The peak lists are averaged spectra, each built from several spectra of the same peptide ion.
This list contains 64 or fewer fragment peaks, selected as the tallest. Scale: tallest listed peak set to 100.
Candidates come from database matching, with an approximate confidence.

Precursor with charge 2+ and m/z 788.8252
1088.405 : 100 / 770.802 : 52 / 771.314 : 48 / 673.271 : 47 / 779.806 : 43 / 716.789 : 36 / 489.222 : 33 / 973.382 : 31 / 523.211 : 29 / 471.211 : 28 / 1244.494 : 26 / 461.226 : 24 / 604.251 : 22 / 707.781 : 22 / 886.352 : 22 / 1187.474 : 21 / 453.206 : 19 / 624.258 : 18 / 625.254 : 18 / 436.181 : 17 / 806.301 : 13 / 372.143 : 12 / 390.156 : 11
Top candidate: GSSTGVDSDFTSEC(cam)K
ID confidence: very strong
PTMs: carbamidomethylation on C14
Monoisotopic mass: 1575.6359 Da
Explained intensity: 80%
Cleavages seen: 11 of 14
Annotated peaks:
y9 1088.405
y12++ 673.271
p-H2O++ 779.806
y13++ 716.789
b6 489.222
y8 973.382
y4 523.211
b6-H2O 471.211
y11 1244.494
a6 461.226
b7 604.251
y13-H2O++ 707.781
y7 886.352
y10 1187.474
y5 624.258
y3 436.181
b9 806.301
b5-H2O 372.143
b5 390.156

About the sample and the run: The sample originates from Zea mays. Method used for fragmentation: CID.